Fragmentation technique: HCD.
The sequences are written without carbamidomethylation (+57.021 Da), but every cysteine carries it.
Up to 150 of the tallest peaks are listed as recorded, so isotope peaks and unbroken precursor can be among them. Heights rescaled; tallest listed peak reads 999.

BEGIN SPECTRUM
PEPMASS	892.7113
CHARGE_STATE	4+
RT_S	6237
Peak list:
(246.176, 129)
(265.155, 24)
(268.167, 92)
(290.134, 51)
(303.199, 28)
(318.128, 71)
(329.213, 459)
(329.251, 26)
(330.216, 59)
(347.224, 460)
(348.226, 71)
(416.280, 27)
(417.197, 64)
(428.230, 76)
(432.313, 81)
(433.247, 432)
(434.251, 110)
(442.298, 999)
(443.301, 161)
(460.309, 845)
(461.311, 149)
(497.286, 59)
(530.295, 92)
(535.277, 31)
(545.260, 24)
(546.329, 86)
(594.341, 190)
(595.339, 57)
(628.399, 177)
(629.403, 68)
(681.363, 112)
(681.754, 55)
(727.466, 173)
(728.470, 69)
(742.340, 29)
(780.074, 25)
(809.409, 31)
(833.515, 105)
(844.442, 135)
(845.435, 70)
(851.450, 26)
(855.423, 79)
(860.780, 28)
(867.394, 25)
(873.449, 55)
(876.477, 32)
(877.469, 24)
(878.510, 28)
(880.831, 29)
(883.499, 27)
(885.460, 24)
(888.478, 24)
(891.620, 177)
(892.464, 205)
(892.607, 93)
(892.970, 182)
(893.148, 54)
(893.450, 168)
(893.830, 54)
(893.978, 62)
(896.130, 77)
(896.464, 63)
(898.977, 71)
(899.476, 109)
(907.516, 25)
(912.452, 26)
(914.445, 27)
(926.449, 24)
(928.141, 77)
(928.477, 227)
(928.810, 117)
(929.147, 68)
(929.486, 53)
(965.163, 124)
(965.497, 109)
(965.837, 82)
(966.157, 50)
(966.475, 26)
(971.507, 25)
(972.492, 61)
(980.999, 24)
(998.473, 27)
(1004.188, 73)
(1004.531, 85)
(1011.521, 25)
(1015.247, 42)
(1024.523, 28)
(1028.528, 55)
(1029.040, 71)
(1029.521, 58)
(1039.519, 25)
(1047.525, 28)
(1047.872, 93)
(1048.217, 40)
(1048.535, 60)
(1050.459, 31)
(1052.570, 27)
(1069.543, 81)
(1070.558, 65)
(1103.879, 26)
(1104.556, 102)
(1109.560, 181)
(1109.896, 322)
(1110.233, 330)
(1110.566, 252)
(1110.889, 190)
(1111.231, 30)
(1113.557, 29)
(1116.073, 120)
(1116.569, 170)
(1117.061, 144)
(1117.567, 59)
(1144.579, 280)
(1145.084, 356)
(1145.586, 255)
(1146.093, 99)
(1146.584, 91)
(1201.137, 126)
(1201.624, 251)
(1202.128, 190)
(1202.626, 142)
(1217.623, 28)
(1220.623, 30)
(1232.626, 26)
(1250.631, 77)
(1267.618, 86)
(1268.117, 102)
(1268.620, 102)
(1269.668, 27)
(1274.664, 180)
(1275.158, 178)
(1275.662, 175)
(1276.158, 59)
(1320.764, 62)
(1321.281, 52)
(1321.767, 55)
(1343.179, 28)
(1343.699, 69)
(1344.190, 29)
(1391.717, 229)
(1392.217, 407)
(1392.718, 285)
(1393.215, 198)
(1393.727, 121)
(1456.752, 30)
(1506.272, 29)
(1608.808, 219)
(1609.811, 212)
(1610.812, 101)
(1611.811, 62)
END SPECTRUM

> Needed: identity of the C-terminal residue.
Arginine (R)

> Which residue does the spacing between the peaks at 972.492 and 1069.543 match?
Taking the difference yields 97.051, in agreement with proline (P), residue mass 97.053.

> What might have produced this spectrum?
LQWMVQPHFLGPSSYPRPLTYPQYSPPQPR
Certainty: 0.99

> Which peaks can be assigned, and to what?
y4 497.286
y5 594.341
y6 681.363
y7 844.442
y8 972.492
y9 1069.543
y9++ 535.277
y10 1232.626
y15++ 898.977
y19++ 1116.073
y20++ 1144.579
y21++ 1201.137
y22++ 1274.664
y23++ 1343.179
y24++ 1391.717
y24+++ 928.141
y27+++ 1047.525
y28+++ 1109.560
b3 428.230
b14 1608.808
b26+++ 1024.523
y16-H2O++ 971.507
b16-NH3++ 926.449
internal LGP 268.167
internal WMV 417.197
y5 M+1 595.339
y15++ M+1 899.476
y24+++ M+1 928.477
y24+++ M+2 928.810
y24+++ M+3 929.147
y28+++ M+1 1109.896
y28+++ M+2 1110.233
y28+++ M+3 1110.566
y19++ M+1 1116.569
y19++ M+2 1117.061
y19++ M+3 1117.567
y20++ M+1 1145.084
y20++ M+2 1145.586
y20++ M+3 1146.093
y22++ M+1 1275.158
y22++ M+2 1275.662
y22++ M+3 1276.158
y24++ M+1 1392.217
y24++ M+2 1392.718
y24++ M+3 1393.215
b14 M+1 1609.811
b14 M+2 1610.812
b14 M+3 1611.811

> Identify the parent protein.
Fos-related antigen 1 (FOSL1, P15407), residues 50 to 79.